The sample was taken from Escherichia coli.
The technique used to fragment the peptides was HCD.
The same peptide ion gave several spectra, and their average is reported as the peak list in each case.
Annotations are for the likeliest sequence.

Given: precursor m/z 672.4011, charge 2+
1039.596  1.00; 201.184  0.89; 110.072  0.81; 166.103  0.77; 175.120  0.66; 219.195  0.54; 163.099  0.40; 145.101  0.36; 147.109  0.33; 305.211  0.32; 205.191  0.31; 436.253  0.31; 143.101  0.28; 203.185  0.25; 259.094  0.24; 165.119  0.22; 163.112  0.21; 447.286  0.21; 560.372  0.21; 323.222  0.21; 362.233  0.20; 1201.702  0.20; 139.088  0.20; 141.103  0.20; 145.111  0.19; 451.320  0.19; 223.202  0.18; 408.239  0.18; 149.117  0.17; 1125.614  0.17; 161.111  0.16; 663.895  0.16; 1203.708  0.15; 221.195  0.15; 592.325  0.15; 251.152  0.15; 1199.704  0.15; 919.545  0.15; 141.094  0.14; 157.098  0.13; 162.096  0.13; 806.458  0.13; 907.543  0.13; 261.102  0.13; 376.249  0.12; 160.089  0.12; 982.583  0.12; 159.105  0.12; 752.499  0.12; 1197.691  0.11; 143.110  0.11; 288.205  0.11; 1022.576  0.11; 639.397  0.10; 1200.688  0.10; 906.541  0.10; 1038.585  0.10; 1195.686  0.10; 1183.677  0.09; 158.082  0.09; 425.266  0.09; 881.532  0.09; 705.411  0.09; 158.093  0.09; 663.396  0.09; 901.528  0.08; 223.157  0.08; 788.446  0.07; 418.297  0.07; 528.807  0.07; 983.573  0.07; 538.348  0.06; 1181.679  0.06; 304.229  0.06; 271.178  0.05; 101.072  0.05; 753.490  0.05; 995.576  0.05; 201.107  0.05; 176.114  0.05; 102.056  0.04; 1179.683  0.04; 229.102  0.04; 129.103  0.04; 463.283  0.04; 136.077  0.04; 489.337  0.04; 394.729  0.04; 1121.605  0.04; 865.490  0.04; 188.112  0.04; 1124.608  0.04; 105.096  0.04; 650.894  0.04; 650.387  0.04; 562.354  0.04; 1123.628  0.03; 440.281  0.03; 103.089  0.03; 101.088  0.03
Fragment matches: y1 +R at 175.120; y2 +L at 288.205; y3 +H at 425.266; y4 +L at 538.348; y5 +T at 639.397; y7 +EI at 881.532; y8 +T at 982.583; b1 +[iTRAQ8plex]-G at 362.233; b2 +T at 463.283; b3 +E at 592.325; b4 +I at 705.411; b5 +T at 806.458; b6 +L at 919.545; b7^2 +H at 528.807; y1-17 at 158.093; y2-17 at 271.178; y3-17 at 408.239; b5-18 at 788.446; b6-18 at 901.528; b7-18 at 1038.585; prec-18^2 at 663.396; prec-17^2 at 663.895; E immonium at 102.056; H immonium at 110.072; intact tag at 305.211; y8 M+1 at 983.573
Rank 1: [iTRAQ8plex]-GTEITLHLR
Match probability: 99%
PTMs: an iTRAQ 8-plex tag on the N-terminus; Molecular formula: C52[13C]7H102N17[15N]O17; Calculated monoisotopic mass: 1342.7876 Da; Explained intensity: 25%; Backbone bonds with an ion: 8 of 8; Protein: Chaperone protein HtpG (htpG, P0A6Z3); Protein positions: 173-181; Taxon: Escherichia coli